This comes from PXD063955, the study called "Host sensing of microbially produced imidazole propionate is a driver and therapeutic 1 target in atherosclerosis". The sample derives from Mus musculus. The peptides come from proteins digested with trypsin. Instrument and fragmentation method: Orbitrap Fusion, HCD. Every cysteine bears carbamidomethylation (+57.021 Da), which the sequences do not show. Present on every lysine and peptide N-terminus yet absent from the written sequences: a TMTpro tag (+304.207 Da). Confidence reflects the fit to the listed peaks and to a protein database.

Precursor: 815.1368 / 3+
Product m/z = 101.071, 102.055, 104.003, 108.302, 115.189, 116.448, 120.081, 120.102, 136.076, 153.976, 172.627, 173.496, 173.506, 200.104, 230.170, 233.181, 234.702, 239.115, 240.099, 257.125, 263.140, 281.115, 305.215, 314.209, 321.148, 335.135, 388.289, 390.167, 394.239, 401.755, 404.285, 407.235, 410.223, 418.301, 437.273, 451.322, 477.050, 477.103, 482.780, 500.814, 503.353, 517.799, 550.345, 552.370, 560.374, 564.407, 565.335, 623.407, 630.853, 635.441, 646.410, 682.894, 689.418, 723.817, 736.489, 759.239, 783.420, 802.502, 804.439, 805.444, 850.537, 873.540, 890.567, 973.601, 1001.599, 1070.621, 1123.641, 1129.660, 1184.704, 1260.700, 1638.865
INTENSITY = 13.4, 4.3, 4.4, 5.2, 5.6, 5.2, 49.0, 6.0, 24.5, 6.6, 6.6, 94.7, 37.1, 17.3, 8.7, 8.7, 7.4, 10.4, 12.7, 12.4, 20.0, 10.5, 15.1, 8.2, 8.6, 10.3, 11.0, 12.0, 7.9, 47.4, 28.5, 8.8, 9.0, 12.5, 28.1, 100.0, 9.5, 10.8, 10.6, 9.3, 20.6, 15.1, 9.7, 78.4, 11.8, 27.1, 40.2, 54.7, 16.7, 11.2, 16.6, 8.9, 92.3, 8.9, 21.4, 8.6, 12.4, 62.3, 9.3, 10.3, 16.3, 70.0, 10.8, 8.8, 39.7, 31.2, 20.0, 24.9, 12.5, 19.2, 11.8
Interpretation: VVGELAQQMIGYNLATK
Estimated confidence: 99%
Modified residues: only the fixed ones
Formula: C97[13C]14H185N23[15N]4O31S
Calculated monoisotopic mass: 2442.3802 Da
Error: +3.4 ppm
Share of listed intensity explained: 51%
From protein: Succinate--CoA ligase [GDP-forming] subunit beta, mitochondrial (Suclg2, Q9Z2I8)
Protein's organism: Mus musculus
Observed mass: 2442.389 Da
Stretches of unproven order: G11-Y12
Peaks accounted for: 451.322: y1+ | 552.370: y2+ | 623.407: y3+ | 736.489: y4+ | 850.537: y5+ | 1070.621: y7+ | 404.285: b1+ | 503.353: b2+ | 560.374: b3+ | 689.418: b4+ | 802.502: b5+ | 873.540: b6+ | 1001.599: b7+ | 1129.660: b8+ | 1260.700: b9+ | 973.601: a7+ | 200.104: int. AQ | 257.125: int. QQ | 335.135: int. GYN | 101.071: imm. Q | 102.055: imm. E | 136.076: imm. Y | 305.215: tag ion